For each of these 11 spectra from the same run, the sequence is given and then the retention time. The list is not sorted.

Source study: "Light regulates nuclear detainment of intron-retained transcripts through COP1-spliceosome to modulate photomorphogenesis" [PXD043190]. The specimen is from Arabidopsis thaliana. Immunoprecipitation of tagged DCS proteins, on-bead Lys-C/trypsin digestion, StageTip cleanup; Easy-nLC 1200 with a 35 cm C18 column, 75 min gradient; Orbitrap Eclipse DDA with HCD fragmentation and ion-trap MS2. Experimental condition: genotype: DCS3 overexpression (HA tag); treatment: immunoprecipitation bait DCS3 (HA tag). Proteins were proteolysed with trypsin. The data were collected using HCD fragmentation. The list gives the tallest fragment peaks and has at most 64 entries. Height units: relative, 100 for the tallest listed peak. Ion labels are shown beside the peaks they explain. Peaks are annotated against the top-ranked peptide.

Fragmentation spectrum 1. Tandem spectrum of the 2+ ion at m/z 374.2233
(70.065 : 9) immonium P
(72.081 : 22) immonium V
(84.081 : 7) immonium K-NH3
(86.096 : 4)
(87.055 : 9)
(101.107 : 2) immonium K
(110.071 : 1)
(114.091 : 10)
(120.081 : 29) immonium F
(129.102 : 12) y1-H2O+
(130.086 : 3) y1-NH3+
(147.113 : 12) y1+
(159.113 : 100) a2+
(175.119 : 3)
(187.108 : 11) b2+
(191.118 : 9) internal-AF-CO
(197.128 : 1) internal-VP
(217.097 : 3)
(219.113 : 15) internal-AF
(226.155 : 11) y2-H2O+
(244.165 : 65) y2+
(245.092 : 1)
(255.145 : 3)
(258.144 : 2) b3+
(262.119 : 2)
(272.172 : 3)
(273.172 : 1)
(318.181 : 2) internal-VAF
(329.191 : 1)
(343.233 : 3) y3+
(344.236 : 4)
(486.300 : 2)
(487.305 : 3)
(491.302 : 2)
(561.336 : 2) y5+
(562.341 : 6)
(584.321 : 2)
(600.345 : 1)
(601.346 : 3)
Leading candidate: SVAFVPK, very likely, 95%
RT: 35.9 min

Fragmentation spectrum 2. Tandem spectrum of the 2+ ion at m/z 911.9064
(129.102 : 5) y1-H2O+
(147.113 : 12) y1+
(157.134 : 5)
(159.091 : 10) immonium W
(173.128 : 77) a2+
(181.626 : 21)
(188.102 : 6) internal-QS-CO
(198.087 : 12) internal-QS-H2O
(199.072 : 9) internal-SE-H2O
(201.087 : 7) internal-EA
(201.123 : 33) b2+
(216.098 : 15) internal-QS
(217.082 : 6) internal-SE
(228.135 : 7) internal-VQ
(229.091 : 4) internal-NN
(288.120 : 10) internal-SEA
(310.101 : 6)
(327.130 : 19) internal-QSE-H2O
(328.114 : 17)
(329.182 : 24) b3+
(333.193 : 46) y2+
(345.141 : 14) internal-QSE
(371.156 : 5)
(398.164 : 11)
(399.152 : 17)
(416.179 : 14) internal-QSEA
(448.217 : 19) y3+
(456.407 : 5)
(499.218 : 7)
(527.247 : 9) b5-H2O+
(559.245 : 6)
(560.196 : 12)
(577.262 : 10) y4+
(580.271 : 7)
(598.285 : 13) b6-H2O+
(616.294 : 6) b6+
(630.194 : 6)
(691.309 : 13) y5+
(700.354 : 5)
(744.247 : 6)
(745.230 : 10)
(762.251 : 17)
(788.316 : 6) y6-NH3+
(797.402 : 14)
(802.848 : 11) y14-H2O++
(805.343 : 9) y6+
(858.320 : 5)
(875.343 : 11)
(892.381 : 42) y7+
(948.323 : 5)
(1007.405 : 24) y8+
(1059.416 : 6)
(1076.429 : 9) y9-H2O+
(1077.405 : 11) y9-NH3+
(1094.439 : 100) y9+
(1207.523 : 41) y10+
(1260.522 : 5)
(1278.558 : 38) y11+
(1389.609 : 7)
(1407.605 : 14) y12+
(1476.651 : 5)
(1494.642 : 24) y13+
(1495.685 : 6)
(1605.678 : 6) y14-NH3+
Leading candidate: TVQSEAISDSNNEDWK, near certain, 99%
RT: 48.7 min

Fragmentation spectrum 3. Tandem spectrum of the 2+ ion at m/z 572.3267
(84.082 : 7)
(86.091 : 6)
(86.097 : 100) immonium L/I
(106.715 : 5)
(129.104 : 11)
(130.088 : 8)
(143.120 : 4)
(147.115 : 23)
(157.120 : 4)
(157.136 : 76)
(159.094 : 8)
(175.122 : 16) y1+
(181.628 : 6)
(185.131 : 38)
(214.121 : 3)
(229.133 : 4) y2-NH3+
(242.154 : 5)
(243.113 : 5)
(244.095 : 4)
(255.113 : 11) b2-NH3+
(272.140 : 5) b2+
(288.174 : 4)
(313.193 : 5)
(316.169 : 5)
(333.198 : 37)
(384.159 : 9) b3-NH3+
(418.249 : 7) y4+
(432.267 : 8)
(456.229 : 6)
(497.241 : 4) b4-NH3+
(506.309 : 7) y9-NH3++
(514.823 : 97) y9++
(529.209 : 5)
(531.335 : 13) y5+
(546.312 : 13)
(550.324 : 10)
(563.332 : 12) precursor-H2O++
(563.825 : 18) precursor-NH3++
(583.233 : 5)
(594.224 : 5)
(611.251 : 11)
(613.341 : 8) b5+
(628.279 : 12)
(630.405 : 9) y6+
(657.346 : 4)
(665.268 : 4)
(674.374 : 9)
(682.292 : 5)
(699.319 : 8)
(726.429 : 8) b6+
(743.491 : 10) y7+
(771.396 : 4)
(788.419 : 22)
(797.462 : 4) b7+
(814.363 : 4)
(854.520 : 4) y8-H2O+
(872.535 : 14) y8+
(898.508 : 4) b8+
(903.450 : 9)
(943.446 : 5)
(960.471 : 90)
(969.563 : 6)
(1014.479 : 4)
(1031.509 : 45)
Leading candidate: DRELVIATAR, near certain, 99%
RT: 36.3 min

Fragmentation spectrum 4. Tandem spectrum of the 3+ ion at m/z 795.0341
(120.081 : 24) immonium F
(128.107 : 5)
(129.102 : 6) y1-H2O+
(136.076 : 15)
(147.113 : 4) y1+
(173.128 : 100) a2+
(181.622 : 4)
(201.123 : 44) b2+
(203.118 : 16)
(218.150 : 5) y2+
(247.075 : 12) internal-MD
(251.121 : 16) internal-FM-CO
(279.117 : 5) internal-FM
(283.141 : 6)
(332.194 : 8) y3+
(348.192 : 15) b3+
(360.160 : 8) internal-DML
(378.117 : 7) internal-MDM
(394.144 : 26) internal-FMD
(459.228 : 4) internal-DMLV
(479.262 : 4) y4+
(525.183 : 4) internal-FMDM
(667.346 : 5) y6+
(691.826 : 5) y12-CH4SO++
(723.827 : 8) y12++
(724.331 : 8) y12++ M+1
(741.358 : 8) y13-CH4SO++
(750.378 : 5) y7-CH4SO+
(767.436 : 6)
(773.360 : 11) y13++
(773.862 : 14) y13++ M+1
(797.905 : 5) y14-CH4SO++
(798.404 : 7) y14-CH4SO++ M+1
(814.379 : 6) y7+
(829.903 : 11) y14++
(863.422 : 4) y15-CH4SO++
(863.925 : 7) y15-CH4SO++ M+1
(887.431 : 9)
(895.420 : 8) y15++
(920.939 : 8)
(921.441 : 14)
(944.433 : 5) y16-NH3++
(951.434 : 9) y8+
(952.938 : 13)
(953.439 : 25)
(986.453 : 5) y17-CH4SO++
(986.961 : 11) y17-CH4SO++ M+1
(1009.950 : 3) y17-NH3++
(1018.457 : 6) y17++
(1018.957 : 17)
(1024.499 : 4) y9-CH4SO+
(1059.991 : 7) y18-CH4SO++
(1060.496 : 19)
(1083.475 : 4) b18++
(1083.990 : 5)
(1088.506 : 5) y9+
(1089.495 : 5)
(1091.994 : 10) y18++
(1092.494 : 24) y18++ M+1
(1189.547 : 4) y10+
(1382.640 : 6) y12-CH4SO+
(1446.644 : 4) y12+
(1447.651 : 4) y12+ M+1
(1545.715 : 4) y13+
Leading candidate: TVFMDMLVEQTHHM[Oxidation]STFNAK, near certain, 99%
RT: 88.4 min

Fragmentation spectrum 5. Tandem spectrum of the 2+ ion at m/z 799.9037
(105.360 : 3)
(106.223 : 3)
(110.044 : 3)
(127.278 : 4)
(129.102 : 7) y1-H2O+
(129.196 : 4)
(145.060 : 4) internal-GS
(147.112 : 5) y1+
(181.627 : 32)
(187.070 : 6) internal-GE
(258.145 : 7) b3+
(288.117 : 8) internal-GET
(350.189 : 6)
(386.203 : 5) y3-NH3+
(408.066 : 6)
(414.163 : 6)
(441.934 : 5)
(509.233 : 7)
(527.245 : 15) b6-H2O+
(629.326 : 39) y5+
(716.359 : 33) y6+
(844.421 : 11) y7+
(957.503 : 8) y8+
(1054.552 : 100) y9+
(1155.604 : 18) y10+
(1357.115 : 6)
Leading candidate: LGSGETPLQSPEQQK, near certain, 99%
RT: 38.9 min

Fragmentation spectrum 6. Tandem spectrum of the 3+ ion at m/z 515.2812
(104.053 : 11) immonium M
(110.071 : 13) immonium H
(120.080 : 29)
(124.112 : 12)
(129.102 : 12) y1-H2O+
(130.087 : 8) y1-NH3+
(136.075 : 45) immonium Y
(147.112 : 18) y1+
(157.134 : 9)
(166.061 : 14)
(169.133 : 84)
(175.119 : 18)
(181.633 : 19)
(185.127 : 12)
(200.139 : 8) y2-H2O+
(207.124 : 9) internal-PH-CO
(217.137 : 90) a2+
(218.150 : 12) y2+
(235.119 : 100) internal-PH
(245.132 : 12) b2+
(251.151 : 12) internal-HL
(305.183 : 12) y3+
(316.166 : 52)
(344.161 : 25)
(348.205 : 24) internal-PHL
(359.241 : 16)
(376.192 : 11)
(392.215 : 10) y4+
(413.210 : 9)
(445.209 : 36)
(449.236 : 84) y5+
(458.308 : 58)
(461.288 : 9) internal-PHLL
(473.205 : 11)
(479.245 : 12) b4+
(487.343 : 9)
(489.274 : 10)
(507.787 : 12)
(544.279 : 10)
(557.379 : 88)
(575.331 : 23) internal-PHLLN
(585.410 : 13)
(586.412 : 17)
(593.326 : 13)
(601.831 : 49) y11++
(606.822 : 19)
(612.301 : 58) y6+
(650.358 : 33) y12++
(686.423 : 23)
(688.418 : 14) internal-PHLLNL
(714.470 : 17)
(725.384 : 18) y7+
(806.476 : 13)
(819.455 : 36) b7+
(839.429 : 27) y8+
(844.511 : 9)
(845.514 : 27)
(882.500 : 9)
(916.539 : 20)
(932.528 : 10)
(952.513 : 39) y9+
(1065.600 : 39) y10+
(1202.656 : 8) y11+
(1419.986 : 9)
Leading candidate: IMPHLLNLYGSSAK, near certain, 99%
RT: 76.3 min

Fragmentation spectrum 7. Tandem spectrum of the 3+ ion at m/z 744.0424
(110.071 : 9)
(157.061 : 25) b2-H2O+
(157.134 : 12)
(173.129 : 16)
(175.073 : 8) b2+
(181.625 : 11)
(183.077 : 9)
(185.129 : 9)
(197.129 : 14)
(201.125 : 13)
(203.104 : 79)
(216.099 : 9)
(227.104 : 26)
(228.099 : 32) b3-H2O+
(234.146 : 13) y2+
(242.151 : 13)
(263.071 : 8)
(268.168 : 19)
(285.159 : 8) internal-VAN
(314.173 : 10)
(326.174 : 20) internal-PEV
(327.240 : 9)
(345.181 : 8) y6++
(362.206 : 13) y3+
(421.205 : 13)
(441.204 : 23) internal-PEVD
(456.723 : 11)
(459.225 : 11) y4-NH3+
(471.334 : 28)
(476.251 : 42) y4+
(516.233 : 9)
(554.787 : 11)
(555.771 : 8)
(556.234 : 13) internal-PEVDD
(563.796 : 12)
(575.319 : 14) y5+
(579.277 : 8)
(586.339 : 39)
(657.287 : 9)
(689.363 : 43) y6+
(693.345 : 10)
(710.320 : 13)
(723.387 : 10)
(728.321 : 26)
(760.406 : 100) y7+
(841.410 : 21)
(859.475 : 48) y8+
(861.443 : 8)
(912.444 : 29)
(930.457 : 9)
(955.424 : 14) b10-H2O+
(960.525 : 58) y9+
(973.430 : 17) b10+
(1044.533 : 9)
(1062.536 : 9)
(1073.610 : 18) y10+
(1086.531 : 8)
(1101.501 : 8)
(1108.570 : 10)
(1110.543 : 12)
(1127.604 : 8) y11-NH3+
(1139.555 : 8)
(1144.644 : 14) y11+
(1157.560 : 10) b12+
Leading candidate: SSAPEVDDTALALTVANVNQSK, near certain, 99%
RT: 92.2 min

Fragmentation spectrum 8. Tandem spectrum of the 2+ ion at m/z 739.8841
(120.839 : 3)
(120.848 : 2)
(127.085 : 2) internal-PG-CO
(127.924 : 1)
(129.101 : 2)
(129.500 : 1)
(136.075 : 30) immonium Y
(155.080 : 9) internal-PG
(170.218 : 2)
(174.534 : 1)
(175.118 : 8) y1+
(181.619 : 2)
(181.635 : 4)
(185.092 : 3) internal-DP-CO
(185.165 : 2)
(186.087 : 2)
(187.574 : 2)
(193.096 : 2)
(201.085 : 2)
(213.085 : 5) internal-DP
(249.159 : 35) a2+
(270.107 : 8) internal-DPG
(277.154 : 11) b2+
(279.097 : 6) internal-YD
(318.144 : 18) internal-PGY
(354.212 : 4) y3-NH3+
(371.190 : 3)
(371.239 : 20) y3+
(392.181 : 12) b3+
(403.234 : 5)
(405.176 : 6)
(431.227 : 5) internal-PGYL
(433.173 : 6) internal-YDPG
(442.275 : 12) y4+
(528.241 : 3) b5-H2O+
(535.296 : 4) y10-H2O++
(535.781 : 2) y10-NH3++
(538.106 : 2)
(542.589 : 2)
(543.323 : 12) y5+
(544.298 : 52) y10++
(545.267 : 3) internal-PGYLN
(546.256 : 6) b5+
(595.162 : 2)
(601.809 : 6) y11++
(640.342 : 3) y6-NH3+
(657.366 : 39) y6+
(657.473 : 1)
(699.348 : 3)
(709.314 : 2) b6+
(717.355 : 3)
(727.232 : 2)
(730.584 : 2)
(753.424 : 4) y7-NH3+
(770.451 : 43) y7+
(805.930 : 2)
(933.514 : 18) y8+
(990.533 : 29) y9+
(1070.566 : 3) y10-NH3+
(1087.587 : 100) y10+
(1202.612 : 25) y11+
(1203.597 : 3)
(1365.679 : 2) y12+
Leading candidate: LYDPGYLNTAPVR, near certain, 99%
RT: 68.9 min

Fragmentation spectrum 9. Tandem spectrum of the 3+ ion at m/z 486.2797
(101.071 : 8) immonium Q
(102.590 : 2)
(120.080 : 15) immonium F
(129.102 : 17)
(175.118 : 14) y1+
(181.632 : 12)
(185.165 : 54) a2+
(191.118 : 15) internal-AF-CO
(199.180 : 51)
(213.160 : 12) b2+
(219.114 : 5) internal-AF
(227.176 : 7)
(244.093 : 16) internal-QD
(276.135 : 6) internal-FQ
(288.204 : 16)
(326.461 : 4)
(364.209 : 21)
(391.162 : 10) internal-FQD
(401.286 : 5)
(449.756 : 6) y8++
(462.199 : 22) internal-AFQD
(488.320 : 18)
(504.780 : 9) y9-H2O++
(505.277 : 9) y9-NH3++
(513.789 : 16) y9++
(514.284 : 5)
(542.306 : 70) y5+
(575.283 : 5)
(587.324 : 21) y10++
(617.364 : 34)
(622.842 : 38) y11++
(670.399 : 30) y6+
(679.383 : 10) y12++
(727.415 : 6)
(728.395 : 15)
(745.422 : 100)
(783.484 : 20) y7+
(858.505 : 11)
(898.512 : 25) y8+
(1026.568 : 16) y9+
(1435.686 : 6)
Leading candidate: VIAFQDIKPAAQR, near certain, 99%
RT: 55.5 min

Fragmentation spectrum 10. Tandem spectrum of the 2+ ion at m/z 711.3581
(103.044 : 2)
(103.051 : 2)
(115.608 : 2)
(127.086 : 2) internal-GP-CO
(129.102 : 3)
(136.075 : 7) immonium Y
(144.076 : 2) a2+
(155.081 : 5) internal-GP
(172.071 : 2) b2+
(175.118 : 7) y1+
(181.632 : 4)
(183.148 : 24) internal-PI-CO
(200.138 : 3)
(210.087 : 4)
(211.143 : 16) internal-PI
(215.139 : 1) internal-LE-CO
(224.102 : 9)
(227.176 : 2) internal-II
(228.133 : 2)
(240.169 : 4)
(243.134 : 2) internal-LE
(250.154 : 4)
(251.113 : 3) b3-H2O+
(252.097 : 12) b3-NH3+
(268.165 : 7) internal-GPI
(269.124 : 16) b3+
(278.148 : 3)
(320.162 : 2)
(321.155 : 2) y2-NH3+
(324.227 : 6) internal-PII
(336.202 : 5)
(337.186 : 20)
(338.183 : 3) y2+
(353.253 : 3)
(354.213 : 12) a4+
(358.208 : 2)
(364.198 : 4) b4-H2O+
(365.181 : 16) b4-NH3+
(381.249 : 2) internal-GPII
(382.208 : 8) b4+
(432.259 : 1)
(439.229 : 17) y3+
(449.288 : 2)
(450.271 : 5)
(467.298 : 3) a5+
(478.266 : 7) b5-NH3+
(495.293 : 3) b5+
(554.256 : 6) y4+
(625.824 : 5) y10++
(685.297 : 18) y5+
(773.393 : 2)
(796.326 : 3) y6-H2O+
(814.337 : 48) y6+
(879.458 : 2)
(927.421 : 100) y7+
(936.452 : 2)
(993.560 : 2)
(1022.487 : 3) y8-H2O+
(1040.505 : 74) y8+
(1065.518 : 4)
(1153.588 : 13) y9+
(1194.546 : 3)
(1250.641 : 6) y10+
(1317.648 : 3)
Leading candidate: NGPIILEMDTYR, near certain, 99%
RT: 86.4 min

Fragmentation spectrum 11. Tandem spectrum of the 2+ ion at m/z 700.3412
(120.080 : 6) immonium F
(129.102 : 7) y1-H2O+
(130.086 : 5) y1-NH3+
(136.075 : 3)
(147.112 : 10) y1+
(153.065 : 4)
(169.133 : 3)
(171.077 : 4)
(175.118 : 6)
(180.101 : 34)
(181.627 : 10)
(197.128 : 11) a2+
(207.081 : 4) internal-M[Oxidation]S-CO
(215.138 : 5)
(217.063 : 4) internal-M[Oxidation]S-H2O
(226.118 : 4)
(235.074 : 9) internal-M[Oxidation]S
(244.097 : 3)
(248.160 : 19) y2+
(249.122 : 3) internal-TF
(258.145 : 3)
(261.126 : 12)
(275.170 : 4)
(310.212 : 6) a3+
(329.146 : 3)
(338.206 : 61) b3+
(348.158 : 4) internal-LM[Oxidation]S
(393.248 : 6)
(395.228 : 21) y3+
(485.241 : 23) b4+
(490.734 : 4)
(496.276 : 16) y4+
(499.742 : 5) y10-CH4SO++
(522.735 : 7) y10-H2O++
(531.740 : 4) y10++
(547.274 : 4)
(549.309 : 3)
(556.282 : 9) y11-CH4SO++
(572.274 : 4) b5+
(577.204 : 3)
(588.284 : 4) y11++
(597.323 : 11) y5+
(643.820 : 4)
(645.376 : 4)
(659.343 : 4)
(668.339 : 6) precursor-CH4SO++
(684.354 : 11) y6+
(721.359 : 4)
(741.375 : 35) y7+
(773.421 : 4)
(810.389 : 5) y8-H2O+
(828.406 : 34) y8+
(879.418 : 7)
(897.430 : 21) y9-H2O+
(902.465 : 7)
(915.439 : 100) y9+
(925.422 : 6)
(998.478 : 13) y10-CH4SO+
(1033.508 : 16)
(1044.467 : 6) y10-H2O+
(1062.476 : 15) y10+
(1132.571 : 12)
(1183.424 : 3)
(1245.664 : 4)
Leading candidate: [Gln->pyro-Glu]-QILM[Oxidation]SSGSTTFTK, near certain, 99%
Probable second peptide in the scan: LM[Oxidation]EYGNMLVMEQENVKR (3+, m/z 700.67): 175.118 = y1+, 261.126 = b2+, 773.421 = y6+, 902.465 = y7+, 1033.508 = y8+, 1132.571 = y9+, 1245.664 = y10+
RT: 71.6 min